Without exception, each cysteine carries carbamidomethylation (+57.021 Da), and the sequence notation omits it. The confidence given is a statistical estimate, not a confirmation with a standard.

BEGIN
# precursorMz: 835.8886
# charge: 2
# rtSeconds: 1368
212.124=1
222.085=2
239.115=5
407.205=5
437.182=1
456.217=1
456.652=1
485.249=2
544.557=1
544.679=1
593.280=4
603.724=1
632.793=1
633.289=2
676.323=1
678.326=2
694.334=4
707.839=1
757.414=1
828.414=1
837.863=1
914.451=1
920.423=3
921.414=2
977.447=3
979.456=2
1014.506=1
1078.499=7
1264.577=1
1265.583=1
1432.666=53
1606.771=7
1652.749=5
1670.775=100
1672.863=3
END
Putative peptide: THPAWTGGNAQLM(ox)DR
Match probability: 99%
Formula: C70H107N23O23S | Share of listed intensity explained: 84% | From protein: Large ribosomal subunit protein bL31 (rpmE, B8H4M5) | Residues: 43-57 | Protein's organism: Caulobacter vibrioides | Measured neutral mass: 1669.763 Da
Peak annotations:
239.115	b2
407.205	b4
437.182	y3
593.280	b5
632.793	y11++
676.323	b6-H2O
678.326	y5
694.334	b6
707.839	y13-H2O++
920.423	y8
977.447	y9
1014.506	y10-CH4SO
1078.499	y10
1264.577	y11
1265.583	y11 isotope
1432.666	y13
1670.775	p

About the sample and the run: organism=Caulobacter vibrioides NA1000. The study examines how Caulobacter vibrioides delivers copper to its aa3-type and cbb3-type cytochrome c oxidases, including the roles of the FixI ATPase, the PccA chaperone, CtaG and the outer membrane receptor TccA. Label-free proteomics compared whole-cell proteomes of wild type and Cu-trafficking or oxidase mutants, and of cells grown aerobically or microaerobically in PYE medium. Sample details: strain: NA1000; material: whole cells. Enzyme used for proteolysis: trypsin. Spectra from timsTOF Pro.